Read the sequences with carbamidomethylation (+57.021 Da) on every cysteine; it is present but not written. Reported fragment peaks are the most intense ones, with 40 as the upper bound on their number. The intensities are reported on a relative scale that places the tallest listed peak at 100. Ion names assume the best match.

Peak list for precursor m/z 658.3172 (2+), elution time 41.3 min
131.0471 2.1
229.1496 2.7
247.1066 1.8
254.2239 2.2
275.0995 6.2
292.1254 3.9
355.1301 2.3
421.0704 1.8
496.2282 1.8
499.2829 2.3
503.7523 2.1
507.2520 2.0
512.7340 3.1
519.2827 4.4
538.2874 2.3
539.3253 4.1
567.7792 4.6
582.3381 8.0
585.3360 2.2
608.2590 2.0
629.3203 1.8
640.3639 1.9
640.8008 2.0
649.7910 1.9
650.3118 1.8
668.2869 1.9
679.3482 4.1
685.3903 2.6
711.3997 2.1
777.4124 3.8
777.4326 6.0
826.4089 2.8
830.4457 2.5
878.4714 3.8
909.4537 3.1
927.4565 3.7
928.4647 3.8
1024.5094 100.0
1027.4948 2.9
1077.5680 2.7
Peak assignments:
275.0995	b2-NH3
292.1254	b2
503.7523	y8-H2O(2+)
567.7792	y9-H2O(2+)
582.3381	y4
826.4089	y6
909.4537	y7-H2O
927.4565	y7
928.4647	y7 M+1
1024.5094	y8
Best hit: YQPTEDLFFR
Certainty: weak, 60%
Also possible: another sequence or form, weak, 40%
Observed mass: 1314.620 Da

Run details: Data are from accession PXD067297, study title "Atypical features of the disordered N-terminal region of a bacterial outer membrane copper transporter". Source organism: Caulobacter vibrioides NA1000. Recorded for this sample: strain: NA1000; medium: PYE. The protein sample was treated with trypsin for digestion. Tandem mass spectra were obtained on timsTOF Pro.